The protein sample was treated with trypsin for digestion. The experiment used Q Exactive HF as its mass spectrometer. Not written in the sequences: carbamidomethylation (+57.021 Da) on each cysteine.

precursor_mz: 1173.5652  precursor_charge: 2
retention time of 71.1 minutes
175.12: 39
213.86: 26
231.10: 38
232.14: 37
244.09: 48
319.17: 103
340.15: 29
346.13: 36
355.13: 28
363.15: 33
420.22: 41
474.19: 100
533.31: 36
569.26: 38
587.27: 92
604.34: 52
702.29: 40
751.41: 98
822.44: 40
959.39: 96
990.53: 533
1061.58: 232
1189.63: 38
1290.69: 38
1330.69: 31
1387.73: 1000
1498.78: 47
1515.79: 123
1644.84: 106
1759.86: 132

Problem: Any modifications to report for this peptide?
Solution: Negative.

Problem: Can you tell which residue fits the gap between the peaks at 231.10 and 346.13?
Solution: Delta = 115.03; match: aspartate (D) (residue mass 115.03).

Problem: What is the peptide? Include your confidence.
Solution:
* TEDQLDEQPTQAPAAFALTSGR, 0.99

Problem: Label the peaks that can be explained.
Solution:
y14: 1387.73
y10: 990.53
y11: 1061.58
y17: 1759.86
y15: 1515.79
y16: 1644.84
y3: 319.17
b4: 474.19
y7: 751.41
b8: 959.39
b5: 587.27
y6: 604.34
int. DQ: 244.09
y15-NH3: 1498.78
y4: 420.22
b6: 702.29
y8: 822.44
y1: 175.12
y13: 1290.69
b2: 231.10
b5-H2O: 569.26
y12: 1189.63
y2: 232.14
b3: 346.13
y5: 533.31

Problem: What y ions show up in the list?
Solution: y1, y2, y3, y4, y5, y6, y7, y8, y10, y11, y12, y13, y14, y15, y16 and y17.

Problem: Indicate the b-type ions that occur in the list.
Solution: b2, b3, b4, b5, b6 and b8.

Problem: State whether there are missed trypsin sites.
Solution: None present.

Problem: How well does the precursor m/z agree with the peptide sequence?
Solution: The deviation from the calculated m/z of 1173.5640 is +1.0 ppm.